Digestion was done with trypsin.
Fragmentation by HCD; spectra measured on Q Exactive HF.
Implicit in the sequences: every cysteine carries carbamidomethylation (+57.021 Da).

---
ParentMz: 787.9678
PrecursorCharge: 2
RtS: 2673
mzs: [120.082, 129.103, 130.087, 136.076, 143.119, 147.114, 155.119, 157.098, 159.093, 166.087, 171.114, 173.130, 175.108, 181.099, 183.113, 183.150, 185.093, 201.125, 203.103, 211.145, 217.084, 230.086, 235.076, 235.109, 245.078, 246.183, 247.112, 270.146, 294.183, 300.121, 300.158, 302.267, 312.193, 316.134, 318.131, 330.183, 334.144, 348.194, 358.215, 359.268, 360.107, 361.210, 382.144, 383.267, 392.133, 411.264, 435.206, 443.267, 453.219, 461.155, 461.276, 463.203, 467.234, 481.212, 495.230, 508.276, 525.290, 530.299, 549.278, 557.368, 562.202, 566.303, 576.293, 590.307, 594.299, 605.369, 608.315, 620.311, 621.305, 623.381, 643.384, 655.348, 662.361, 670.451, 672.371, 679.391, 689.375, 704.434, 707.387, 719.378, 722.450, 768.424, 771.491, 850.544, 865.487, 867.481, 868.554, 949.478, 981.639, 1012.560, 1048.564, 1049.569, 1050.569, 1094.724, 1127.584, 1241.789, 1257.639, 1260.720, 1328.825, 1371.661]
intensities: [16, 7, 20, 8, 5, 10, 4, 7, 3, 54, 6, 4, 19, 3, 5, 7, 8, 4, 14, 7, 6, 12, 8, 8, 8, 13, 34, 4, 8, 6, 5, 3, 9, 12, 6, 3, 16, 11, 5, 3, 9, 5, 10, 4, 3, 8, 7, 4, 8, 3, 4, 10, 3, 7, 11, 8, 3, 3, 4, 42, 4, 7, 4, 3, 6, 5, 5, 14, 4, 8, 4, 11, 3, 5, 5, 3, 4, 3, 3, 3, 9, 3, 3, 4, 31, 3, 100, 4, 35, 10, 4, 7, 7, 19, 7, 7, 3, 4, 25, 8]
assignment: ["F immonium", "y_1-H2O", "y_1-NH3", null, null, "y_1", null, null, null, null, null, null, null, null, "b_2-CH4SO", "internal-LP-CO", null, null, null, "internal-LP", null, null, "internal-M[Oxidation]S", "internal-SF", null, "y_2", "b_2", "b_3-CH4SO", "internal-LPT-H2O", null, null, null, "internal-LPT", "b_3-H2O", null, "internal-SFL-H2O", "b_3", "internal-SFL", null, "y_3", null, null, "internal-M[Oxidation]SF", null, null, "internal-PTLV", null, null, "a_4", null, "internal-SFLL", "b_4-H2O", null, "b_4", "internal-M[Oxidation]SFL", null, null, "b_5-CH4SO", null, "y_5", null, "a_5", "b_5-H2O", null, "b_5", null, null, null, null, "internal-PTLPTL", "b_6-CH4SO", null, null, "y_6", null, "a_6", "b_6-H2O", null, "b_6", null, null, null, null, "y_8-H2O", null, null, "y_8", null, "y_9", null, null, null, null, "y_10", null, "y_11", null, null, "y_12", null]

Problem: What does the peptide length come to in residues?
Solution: Its length is 14 residues.

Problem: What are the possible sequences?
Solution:
1. VM[Oxidation]SFLLPTLPTLVK, probability 99%
Apparently also in the isolation window: TTDEDFPLFFDVK (2+, m/z 787.38): b_2 203.103, b_3 318.131, y_3 361.210, y_4 508.276, b_5 562.202, y_5 655.348, y_7 865.487, y_8 1012.560, y_9 1127.584, y_11 1371.661